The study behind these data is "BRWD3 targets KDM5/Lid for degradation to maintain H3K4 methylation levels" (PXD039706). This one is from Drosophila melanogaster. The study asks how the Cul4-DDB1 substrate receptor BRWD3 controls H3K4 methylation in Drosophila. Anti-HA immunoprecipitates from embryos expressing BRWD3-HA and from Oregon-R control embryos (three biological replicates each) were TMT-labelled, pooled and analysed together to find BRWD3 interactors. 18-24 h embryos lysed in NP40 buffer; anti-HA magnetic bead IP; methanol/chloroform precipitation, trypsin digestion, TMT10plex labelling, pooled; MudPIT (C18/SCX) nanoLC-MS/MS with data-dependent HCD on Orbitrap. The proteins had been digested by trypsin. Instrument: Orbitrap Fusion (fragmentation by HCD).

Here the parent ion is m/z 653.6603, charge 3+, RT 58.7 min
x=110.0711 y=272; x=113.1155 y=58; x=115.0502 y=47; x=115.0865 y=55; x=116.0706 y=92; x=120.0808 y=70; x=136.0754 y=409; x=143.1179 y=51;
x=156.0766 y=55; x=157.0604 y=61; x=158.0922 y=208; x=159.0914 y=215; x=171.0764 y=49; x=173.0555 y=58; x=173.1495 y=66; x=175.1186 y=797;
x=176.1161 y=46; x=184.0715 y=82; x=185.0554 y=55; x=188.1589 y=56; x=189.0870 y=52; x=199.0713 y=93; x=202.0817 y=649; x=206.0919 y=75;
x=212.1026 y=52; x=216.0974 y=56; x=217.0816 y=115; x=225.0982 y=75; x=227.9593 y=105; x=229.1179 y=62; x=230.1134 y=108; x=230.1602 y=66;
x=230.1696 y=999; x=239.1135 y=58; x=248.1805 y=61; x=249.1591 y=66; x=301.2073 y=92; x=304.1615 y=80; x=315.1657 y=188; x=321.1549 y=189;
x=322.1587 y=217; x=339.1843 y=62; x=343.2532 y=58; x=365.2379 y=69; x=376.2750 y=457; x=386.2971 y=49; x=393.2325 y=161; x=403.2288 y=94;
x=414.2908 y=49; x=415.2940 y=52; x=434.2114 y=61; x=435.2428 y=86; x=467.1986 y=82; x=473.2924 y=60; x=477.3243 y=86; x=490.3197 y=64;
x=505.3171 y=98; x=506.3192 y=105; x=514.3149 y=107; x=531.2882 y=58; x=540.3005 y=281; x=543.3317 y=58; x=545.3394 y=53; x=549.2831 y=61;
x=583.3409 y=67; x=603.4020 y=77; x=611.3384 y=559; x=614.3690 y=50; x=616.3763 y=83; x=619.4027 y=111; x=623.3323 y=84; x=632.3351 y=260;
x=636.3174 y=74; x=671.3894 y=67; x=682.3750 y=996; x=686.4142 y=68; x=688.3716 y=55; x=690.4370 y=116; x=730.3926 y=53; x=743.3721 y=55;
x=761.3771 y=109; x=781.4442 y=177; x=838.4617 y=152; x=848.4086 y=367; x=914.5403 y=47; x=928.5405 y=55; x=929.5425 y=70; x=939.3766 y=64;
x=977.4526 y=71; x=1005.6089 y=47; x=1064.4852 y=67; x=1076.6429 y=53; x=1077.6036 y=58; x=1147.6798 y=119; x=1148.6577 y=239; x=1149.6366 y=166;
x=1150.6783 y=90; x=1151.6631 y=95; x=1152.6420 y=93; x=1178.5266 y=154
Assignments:
  175.1186 y1 +R
  304.1615 y2 +E
  403.2288 y3 +V
  531.2882 y4 +Q
  632.3351 y5 +T
  761.3771 y6 +E
  848.4086 y7 +S
  977.4526 y8 +E
  1064.4852 y9 +S
  1178.5266 y11 +GG
  393.2325 b1 +(tmt)-Y
  540.3005 b2 +F
  611.3384 b3 +A
  682.3750 b4 +A
  781.4442 b5 +V
  838.4617 b6 +G
  158.0922 y1-17
  743.3721 y6-18
  365.2379 a1
  583.3409 a3
  184.0715 GGS-18 internal
  202.0817 GGS internal
  120.0808 immonium F
  136.0754 immonium Y
  230.1696 cleaved tag
Possible peptides:
1. (tmt)-YFAAVGGSESETQVER	secure
Modified residues: a TMT 6/10/11-plex tag on the N-terminus
Molecular formula: C82[13C]4H132N21[15N]O30
Calculated mass: 1957.9584 Da
Mass error: +0.3 ppm
Bonds covered: 15 of 15
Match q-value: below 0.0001
Measured neutral mass: 1957.959 Da
Residues whose order the peaks leave open: none